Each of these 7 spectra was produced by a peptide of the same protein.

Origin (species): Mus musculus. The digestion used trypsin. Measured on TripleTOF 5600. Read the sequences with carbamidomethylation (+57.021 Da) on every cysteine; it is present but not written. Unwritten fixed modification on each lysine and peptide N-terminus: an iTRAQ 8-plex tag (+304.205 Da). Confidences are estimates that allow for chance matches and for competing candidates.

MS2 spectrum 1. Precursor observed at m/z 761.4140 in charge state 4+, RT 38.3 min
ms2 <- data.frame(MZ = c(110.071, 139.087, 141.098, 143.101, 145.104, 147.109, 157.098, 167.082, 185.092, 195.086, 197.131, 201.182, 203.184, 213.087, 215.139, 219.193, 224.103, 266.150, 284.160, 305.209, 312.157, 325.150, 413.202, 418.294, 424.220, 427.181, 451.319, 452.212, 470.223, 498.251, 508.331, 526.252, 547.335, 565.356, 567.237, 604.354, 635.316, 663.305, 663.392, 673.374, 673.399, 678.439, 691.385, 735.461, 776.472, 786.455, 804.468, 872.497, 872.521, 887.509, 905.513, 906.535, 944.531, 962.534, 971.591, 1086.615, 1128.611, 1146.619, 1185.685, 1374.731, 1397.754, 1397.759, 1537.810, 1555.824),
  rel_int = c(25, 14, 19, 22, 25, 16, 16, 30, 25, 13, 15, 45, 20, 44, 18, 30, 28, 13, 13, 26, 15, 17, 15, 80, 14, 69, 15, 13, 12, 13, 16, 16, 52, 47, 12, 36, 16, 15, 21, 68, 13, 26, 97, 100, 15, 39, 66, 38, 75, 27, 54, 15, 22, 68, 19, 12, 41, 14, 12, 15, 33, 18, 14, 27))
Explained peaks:
y1 451.32
y2 508.33
y3 565.36
y4 678.44
y5 735.46
y6 872.52
y7 971.59
y8 1086.62
y9 1185.69
y11 1397.76
y13 1555.82
b1 418.29
b2 547.34
b3 604.35
b4 691.39
b5 804.47
b6 905.51
b7 962.53
b9 1146.62
b11 1374.73
y13-H2O 1537.81
b4-H2O 673.37
b5-H2O 786.46
b6-H2O 887.51
b7-H2O 944.53
b9-H2O 1128.61
a4 663.39
a5 776.47
int PS-H2O 167.08
int PS 185.09
int HG 195.09
int IT 215.14
int PSV-H2O 266.15
int PSV 284.16
int PSVE 413.20
int PDVD 427.18
int PDVDVH 663.31
immonium H 110.07
intact tag 305.21
Top candidate: IEGSITGPSVEIGTPDVDVHGLGGK
Posterior probability: 99%
Alternative assignments: none close

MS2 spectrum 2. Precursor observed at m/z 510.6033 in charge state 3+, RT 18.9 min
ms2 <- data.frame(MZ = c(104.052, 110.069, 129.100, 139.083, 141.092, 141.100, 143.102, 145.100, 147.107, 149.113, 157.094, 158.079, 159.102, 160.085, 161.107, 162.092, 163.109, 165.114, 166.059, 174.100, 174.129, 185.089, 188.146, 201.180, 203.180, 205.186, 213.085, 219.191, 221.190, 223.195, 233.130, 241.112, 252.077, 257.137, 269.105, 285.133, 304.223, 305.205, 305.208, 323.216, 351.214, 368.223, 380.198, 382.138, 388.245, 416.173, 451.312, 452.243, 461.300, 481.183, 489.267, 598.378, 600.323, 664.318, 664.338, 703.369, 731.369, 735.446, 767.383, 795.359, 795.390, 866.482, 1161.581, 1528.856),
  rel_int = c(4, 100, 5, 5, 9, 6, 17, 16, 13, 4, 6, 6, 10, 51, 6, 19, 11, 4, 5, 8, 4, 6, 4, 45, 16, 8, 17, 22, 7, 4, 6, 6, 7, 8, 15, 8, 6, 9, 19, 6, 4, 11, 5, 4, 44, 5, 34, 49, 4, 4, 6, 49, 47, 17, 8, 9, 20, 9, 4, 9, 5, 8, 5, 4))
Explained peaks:
y1 451.31
y2 598.38
y3 735.45
y3^2 368.22
y4 866.48
b1 452.24
b3 664.32
b4 795.36
b3-CH4SO 600.32
prec-CH4SO^3 489.27
int MHF 416.17
int PDMH 481.18
immonium M 104.05
immonium H 110.07
intact tag 305.21
Top candidate: M[Oxidation]PDMHFK
Posterior probability: 99%
Alternative assignments: none close

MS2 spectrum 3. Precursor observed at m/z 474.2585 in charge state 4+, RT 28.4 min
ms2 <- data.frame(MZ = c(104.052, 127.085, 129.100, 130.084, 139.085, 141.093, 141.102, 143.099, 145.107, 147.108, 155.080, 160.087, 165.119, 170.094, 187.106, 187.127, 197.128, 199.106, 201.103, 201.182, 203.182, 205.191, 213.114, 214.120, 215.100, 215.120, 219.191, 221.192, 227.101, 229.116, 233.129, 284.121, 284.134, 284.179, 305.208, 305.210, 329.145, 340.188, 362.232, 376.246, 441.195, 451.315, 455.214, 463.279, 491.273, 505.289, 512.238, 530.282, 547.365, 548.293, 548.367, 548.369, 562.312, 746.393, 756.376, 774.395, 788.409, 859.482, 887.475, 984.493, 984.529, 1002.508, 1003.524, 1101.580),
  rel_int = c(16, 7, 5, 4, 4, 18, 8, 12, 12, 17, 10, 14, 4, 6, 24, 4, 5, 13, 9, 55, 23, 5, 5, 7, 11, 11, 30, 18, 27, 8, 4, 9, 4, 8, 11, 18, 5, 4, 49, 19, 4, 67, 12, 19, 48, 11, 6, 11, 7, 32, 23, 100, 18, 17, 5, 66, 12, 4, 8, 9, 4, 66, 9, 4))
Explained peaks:
y1 451.32
y2 548.37
b1 362.23
b2 491.27
b3 548.29
b5 774.40
b6 887.48
b7 1002.51
b8 1101.58
b3-H2O 530.28
b5-H2O 756.38
b7-H2O 984.49
a2 463.28
a5 746.39
a6 859.48
int GP-CO 127.09
int GP 155.08
int DV-CO 187.11
int PE-CO 199.11
int VN 214.12
int DV 215.10
int PE 227.10
int LD 229.12
int EGP 284.12
int DVN 329.15
int PEL 340.19
int PELD 455.21
immonium M 104.05
intact tag 305.21
Top candidate: GEGPELDVNMPK
Posterior probability: 99%
Alternative assignments: none close

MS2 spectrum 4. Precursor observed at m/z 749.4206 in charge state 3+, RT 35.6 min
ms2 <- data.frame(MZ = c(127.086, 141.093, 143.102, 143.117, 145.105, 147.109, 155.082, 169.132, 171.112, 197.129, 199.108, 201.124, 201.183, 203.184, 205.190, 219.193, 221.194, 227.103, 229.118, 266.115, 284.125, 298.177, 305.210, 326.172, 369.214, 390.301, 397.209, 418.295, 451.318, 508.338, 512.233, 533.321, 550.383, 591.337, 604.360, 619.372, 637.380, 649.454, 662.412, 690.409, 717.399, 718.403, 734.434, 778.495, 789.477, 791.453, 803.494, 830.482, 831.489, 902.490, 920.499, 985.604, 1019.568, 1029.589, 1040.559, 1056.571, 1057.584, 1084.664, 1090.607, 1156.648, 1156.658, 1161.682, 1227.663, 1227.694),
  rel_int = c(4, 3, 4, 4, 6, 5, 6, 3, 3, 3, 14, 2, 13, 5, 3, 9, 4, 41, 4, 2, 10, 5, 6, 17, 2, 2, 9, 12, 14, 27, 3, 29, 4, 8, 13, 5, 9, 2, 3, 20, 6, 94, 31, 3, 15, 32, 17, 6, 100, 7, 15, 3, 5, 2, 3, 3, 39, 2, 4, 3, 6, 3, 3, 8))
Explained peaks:
y1 451.32
y2 508.34
y3 637.38
y4 734.43
y5 791.45
y6 920.50
y7 1019.57
y8 1090.61
b1 418.30
b2 533.32
b3 604.36
b4 718.40
b5 831.49
b7 1057.58
b8 1156.65
b9 1227.69
y3-H2O 619.37
y4-NH3 717.40
y6-H2O 902.49
b7-NH3 1040.56
a1 390.30
a4 690.41
a5 803.49
a7 1029.59
int GP-CO 127.09
int VA-CO 143.12
int GP 155.08
int VA 171.11
int PE-CO 199.11
int EV-CO 201.12
int PE 227.10
int EV 229.12
int EGP-H2O 266.12
int EGP 284.13
int PEV 326.17
int PEVA 397.21
intact tag 305.21
Top candidate: LDANIPEVAVEGPEGK
Posterior probability: 99%
Alternative assignments: none close

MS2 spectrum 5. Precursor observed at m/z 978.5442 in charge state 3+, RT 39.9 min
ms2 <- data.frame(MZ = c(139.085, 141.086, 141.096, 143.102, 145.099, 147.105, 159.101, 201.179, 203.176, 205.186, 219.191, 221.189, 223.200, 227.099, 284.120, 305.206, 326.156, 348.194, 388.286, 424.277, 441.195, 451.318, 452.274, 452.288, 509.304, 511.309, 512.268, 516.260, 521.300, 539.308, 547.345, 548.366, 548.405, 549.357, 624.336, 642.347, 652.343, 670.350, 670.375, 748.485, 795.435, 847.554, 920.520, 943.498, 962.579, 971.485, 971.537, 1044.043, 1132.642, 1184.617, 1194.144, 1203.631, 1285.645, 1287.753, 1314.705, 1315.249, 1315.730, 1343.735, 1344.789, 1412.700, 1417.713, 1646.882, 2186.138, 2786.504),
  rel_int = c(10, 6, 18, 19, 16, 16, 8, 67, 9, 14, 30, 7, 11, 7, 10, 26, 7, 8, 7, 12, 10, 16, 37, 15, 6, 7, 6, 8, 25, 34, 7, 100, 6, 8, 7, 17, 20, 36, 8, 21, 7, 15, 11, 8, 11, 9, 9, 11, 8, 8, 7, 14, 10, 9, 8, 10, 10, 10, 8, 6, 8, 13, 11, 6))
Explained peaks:
y1 451.32
y2 548.37
y4 748.49
y5 847.55
y5^2 424.28
y6 962.58
y9 1287.75
y10 1344.79
y16^2 1132.64
b1 452.27
b2 539.31
b3 670.35
b6 971.49
b9^2 795.44
b10 1646.88
b14^2 1044.04
b15 2186.14
b2-H2O 521.30
b3-H2O 652.34
b17-H2O^2 1184.62
a2 511.31
a3 642.35
a6 943.50
int PEVD 441.20
Top candidate: FSMPGFKGEGPEVDVSLPK
Posterior probability: 99%
Alternative assignments: none close

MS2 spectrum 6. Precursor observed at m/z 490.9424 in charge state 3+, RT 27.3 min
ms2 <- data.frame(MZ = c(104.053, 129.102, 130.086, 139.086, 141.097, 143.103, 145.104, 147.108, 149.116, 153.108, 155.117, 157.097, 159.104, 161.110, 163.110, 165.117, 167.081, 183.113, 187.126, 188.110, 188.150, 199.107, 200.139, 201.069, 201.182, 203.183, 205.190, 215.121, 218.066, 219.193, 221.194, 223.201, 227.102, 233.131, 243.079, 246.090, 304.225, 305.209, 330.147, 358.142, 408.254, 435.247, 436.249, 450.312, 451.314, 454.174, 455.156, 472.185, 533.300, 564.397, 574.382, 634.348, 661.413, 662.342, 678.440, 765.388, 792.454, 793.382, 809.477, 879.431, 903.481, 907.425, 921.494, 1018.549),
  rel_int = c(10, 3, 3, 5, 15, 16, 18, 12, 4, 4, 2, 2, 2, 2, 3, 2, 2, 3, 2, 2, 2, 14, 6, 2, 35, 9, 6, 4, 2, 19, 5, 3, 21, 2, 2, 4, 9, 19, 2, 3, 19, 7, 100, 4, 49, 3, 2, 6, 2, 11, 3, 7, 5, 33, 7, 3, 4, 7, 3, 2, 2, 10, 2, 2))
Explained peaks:
y1 451.31
y2 564.40
y3 678.44
y4 809.48
b1 436.25
b2 533.30
b3 662.34
b4 793.38
b5 907.43
y3-NH3 661.41
y4-NH3 792.45
y5-NH3 921.49
y6-NH3 1018.55
a1 408.25
a3 634.35
a4 765.39
a5 879.43
int PE-CO 199.11
int PE 227.10
int MN 246.09
int PEM 358.14
int PEMN 472.19
immonium M 104.05
intact tag 305.21
Top candidate: MPEMNIK
Posterior probability: 99%
Alternative assignments: none close

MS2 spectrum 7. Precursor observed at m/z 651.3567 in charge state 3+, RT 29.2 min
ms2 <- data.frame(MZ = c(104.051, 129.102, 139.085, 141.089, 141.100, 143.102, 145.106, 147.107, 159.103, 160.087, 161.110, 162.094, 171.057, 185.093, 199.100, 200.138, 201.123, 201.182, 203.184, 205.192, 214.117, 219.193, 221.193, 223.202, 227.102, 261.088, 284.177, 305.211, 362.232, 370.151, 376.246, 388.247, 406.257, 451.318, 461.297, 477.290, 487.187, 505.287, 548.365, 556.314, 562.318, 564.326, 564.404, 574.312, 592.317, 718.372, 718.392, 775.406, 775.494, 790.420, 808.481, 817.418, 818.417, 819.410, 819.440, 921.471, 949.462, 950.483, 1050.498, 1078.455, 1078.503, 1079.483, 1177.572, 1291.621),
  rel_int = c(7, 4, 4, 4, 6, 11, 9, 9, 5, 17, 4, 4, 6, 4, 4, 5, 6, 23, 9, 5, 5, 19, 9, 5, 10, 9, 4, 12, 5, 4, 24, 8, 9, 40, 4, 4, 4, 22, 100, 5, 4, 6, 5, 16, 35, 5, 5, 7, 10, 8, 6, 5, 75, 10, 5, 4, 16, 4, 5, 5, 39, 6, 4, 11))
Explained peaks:
y1 451.32
y2 548.37
y4 775.49
y4^2 388.25
b1 376.25
b2 505.29
b3 592.32
b5 818.42
b6 949.46
b7 1078.50
b8 1177.57
b9 1291.62
b3-H2O 574.31
a2 477.29
a3 564.33
a5 790.42
a7 1050.50
int SP 185.09
int VN 214.12
int PE 227.10
int EM 261.09
int PEME 487.19
immonium M 104.05
intact tag 305.21
Top candidate: AESPEMEVNLPK
Posterior probability: 99%
Alternative assignments: none close

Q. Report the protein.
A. AHNAK nucleoprotein (Ahnak, E9Q616).